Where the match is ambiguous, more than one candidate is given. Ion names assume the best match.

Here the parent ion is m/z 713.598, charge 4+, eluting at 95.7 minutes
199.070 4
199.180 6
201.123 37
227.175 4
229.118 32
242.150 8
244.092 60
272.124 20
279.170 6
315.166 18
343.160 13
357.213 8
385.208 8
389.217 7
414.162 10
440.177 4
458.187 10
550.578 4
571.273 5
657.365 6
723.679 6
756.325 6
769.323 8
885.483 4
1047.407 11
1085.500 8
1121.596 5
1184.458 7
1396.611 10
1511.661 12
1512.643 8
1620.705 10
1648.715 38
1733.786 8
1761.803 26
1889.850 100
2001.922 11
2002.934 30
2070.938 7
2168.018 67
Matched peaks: 244.092 (b3); 272.124 (int GVD); 279.170 (y2); 315.166 (a4); 343.160 (b4); 385.208 (int GVDI); 389.217 (y3-H2O); 414.162 (int PSND); 440.177 (b5-H2O); 458.187 (b5); 571.273 (b6); 657.365 (y5); 885.483 (y7); 1121.596 (y9); 2070.938 (y17); 2168.018 (y18)
Top candidate: DAGVDIIPSNDFAHYDHVLDHIQLF
Probability correct: 0.90
Modified residues: none; Matched intensity: 39%; Cleavages seen: 10 of 24; Source protein: 5-methyltetrahydropteroyltriglutamate--homocysteine S-methyltransferase (SMACR_05345, A0A8S8ZWH3); Residues: 52-76; Protein's organism: Sordaria macrospora; Precursor neutral mass: 2850.363 Da; Cleavage: one end was not made by the enzyme; Order taken from the database: D1-G3, S9-D16, H17-V18, L19-D20, H21-Q23, L24-F25

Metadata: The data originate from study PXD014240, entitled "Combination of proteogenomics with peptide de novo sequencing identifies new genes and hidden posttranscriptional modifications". The specimen is from Sordaria macrospora. Sample details: strain: R19027 (wild type); genotype: wild type; genome: PRJNA391581; material: mycelium; time: 7 days; medium: BMM liquid medium; method: trypsin digestion, pH 8. Enzymatic digestion was performed using trypsin.